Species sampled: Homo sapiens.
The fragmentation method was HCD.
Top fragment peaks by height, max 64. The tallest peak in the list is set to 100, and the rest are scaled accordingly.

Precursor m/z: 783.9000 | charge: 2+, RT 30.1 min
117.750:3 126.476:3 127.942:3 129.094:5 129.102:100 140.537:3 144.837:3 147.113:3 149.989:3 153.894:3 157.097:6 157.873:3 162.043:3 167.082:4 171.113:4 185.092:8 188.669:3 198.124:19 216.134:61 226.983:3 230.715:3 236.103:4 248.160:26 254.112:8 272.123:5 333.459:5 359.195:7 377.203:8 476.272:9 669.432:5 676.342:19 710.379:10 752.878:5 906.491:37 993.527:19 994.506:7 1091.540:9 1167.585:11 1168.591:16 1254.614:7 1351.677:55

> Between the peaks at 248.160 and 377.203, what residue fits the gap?
The difference is 129.043, which corresponds to glutamate (E), residue mass 129.043.

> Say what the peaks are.
147.113 = y1, 248.160 = y2, 377.203 = y3, 476.272 = y4, 710.379 = y6, 906.491 = y8, 993.527 = y9, 1167.585 = y11, 1254.614 = y12, 1351.677 = y13, 676.342 = y13 2+, 216.134 = b2, 1091.540 = b11, 129.102 = y1-H2O, 359.195 = y3-H2O, 198.124 = b2-H2O, 157.097 = internal PS-CO, 167.082 = internal PS-H2O, 171.113 = internal VA, 185.092 = internal PS, 254.112 = internal PSS-H2O, 272.123 = internal PSS

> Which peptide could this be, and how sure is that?
SKPSSSSPVAYVETK - high, 99%

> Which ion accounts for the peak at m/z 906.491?
m/z 906.491 is due to y8, that is, the last 8 residues (PVAYVETK), charge 1+.